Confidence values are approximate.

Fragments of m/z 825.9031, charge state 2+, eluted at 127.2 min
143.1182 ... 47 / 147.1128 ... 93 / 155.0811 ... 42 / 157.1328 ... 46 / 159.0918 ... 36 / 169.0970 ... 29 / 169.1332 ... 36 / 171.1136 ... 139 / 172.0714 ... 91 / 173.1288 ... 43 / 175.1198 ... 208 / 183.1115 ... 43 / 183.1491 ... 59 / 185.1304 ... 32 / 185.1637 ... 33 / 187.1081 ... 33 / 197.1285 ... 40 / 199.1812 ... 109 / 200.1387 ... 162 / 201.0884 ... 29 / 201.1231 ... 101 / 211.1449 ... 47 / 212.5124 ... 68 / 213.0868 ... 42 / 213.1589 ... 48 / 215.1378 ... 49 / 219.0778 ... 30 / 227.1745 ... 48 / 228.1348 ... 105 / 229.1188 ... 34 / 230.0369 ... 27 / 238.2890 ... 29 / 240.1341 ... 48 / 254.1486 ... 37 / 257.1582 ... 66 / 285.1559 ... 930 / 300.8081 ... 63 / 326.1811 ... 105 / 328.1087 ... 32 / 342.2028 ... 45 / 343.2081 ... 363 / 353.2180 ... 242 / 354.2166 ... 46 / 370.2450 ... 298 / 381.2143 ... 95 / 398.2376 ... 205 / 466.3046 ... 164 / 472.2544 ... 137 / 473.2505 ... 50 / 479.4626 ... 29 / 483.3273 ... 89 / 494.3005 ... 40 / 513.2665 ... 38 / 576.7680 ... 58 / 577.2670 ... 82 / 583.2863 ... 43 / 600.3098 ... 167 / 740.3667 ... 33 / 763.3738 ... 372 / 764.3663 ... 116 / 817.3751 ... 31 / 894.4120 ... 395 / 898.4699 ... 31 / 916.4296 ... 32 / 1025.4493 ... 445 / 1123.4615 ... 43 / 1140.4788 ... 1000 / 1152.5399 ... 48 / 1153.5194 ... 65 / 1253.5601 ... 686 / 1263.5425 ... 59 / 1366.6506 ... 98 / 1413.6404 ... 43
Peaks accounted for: y1 +R at 175.1198, y3 +PA at 343.2081, y4 +E at 472.2544, y5 +Q at 600.3098, y6 +Y at 763.3738, y7 +M at 894.4120, y8 +M at 1025.4493, y9 +D at 1140.4788, y10 +L at 1253.5601, y11 +L at 1366.6506, b2 +LG at 171.1136, b3 +N at 285.1559, b4 +L at 398.2376, y3-NH3 at 326.1811, y5-NH3 at 583.2863, y9-NH3 at 1123.4615, b4-NH3 at 381.2143, b5-NH3 at 494.3005, b7-NH3 at 740.3667, a2 at 143.1182, a3 at 257.1582, a4 at 370.2450, int(PA) at 169.0970, int(GN) at 172.0714, int(LL-CO) at 199.1812, int(NL-CO) at 200.1387, int(LD-CO) at 201.1231, int(LL) at 227.1745, int(NL) at 228.1348, int(LD) at 229.1188, int(LLD) at 342.2028
Proposed peptide: LGNLLDMMYQEPAR
Match confidence: very strong, 99%
Next best: none in contention
Molecular formula: C71H115N19O22S2 | Precursor mass error: +0.7 ppm | Backbone bonds with an ion: 11 of 13 | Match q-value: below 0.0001

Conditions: This sample is of Rattus norvegicus origin. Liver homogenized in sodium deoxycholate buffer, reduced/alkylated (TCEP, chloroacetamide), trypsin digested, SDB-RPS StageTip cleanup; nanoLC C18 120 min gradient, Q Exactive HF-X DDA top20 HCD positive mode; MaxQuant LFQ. Experimental condition: strain: Sprague-Dawley; material: liver; treatment: disulfiram; dose: 100 mg/kg body weight; medium: standard diet; time: 12 weeks. Proteins were subjected to digestion with trypsin. Precursor fragmentation: HCD.